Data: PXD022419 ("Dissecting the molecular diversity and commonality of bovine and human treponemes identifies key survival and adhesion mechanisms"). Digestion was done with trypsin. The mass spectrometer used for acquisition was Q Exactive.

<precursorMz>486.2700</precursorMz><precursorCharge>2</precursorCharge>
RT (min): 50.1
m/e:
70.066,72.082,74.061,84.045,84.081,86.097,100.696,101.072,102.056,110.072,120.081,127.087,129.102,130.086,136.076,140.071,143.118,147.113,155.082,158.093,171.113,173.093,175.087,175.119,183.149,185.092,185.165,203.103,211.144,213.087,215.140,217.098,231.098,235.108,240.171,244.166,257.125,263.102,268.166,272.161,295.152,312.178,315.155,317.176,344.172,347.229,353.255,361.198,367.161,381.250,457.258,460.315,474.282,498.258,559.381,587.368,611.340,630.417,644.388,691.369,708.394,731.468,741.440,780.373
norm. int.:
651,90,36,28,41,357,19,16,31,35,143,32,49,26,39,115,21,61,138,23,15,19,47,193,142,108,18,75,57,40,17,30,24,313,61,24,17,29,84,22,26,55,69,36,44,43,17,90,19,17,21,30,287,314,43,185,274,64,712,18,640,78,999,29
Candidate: ETPGILWR - 99%
Modified residues: none
Formula: C45H70N12O12
Monoisotopic mass: 970.5236 Da
Error: +1.9 ppm
Matched intensity: 64%
Cleavages seen: 6 of 7
Source protein: Probable endolytic peptidoglycan transglycosylase RlpA (rlpA, A0A0B7H2L3)
Observed mass: 970.525 Da
Fragment matches:
ion	m/z
imm(P)	70.066
imm(T)	74.061
imm(E-H2O)	84.045
imm(L/I)	86.097
a1	102.056
internal-PG-CO	127.087
internal-GI-CO	143.118
internal-PG	155.082
y1-NH3	158.093
internal-GI	171.113
y1	175.119
a2	203.103
b2-H2O	213.087
b2	231.098
internal-PGI	268.166
y2-NH3	344.172
y2	361.198
b4-H2O	367.161
internal-PGIL	381.250
y3-NH3	457.258
y3	474.282
b5	498.258
y4	587.368
b6	611.340
y5	644.388
y6	741.440
Apparently also in the isolation window: AGLTAVISIK [z=2] - y1 147.113, y3 347.229, y4 460.315, y5 559.381, y6 630.417, y7 731.468